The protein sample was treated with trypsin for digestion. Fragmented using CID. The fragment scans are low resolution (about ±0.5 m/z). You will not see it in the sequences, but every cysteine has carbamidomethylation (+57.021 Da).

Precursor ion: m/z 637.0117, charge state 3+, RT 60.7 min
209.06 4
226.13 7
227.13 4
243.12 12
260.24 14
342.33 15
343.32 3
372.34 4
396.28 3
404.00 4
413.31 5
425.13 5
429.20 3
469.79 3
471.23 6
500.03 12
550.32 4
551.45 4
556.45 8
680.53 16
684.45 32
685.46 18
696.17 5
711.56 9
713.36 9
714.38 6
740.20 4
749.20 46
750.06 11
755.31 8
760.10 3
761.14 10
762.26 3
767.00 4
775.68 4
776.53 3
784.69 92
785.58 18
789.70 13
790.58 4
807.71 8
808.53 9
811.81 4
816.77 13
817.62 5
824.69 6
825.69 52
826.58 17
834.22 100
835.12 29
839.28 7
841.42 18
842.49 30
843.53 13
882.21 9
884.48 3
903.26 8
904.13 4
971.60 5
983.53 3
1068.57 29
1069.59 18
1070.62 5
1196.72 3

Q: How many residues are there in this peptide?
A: 17 residues long.

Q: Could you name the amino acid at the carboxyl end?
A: The residue is lysine (K).

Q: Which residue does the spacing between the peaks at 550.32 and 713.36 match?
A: The match is tyrosine (Y): gap 163.04, residue mass 163.06.

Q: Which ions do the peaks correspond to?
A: 260.24 -> y2 +IK, 684.45 -> y6, 842.49 -> y8 +SA, 971.60 -> y9 +E, 1068.57 -> y10 +P, 1196.72 -> y11 +K, 680.53 -> y12 2+ +Y, 749.20 -> y13 2+ +H, 784.69 -> y14 2+ +A, 834.22 -> y15 2+ +V, 243.12 -> b2 +NQ, 342.33 -> b3 +V, 413.31 -> b4 +A, 550.32 -> b5 +H, 713.36 -> b6 +Y, 841.42 -> b7 +K, 469.79 -> b8 2+ +P, 711.56 -> b13 2+, 761.14 -> b14 2+ +V, 825.69 -> b15 2+ +E, 882.21 -> b16 2+ +I, 226.13 -> b2-NH3, 396.28 -> b4-NH3, 685.46 -> y6 13C, 843.53 -> y8 13C, 1069.59 -> y10 13C

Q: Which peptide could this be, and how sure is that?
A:
1) NQVAHYKPESAPVVEIK - 99%

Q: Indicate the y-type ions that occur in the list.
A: y2, y6, y8, y9, y10, y11, y12, y13, y14 and y15.

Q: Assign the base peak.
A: m/z 834.22 is identified as y15 2+, representing the last 15 residues (VAHYKPESAPVVEIK), charge 2+.

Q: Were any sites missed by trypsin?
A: Zero missed sites.

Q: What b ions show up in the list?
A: b2, b3, b4, b5, b6, b7, b8, b13, b14, b15 and b16.